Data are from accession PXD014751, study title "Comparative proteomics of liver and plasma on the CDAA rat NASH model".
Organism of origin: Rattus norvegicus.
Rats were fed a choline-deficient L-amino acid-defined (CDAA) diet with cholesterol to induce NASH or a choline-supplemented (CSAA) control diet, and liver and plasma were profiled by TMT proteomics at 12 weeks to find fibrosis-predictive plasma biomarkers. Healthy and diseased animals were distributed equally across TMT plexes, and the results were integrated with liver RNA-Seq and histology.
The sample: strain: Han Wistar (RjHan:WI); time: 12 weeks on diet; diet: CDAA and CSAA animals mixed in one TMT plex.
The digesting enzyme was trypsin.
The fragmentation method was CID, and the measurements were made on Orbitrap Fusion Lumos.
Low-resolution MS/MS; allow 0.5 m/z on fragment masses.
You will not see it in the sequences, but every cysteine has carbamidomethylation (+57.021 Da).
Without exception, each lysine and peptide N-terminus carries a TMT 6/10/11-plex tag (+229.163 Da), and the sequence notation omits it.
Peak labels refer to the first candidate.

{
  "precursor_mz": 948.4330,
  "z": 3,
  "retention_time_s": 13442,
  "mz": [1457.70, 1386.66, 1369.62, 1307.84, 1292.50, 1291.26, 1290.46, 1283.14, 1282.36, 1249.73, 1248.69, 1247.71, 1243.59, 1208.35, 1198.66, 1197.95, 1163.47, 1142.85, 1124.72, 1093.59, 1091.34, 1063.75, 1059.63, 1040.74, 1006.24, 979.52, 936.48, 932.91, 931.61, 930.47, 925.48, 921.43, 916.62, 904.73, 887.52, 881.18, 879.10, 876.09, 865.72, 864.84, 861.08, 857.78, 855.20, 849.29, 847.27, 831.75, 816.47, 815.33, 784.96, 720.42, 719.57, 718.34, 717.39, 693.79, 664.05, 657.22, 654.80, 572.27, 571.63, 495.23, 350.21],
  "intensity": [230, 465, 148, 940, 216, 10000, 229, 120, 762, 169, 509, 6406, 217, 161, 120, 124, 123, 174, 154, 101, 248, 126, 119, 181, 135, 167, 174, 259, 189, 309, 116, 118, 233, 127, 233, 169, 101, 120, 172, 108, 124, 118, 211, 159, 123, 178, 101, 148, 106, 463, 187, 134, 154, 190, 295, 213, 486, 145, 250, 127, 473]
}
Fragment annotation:
350.21 y3
932.91 y16++
1243.59 b8
1247.71 b19++
1282.36 b20-H2O++
1291.26 b20++
1386.66 y12
1457.70 b10
Proposed peptide: ENCMTNYTTIPTEIMDHNVSPF (secure)
Formula: C119[13C]4H188N29[15N]O41S3
Calculated monoisotopic mass: 2842.2815 Da
Share of listed intensity explained: 65%
Specificity: one end was not made by the enzyme
Residues the ladder does not order: E1-N6, Y7-T8, T9-I10, P11-V19, P21-F22